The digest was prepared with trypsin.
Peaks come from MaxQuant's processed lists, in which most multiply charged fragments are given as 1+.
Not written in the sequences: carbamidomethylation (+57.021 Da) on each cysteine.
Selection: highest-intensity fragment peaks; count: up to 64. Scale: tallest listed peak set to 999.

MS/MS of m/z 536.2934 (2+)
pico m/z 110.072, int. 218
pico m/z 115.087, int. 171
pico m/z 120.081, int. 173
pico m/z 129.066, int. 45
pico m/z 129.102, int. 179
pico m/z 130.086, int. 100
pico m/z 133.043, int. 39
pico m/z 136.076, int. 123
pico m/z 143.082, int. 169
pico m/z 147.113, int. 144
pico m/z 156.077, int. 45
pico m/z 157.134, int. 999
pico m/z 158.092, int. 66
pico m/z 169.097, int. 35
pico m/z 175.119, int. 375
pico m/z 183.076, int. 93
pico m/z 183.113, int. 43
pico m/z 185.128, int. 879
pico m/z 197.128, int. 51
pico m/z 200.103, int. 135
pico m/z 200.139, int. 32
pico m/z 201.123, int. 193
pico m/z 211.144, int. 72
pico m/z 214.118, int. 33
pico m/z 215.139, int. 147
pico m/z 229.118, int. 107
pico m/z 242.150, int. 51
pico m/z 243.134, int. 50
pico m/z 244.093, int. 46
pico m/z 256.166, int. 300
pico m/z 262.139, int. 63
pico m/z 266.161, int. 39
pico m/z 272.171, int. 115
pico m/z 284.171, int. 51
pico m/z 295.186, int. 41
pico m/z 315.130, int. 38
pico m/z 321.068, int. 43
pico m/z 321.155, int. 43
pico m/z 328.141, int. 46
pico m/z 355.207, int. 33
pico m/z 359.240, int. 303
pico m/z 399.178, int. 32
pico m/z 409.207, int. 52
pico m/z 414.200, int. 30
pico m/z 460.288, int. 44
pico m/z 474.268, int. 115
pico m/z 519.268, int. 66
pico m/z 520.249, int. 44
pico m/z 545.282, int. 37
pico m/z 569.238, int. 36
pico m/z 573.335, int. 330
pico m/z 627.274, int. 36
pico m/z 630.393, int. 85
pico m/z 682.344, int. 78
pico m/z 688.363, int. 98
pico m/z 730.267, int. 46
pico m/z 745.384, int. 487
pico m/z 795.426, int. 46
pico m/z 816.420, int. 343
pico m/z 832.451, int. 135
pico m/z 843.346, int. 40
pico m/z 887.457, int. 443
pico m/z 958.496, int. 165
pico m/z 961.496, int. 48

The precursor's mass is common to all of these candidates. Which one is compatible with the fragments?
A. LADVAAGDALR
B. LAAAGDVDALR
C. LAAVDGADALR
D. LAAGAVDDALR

Final answer: B, LAAAGDVDALR.

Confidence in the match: 0.99
Labelled peaks:
115.087	AA-CO internal
129.066	AG internal
143.082	AA internal
157.134	a2
158.092	y1-NH3
175.119	y1
185.128	b2
200.103	AAG internal
214.118	AAA internal
244.093	AGD internal
256.166	b3
315.130	AAGD internal
359.240	y3
474.268	y4
573.335	y5
688.363	y6
745.384	y7
816.420	y8
887.457	y9
958.496	y10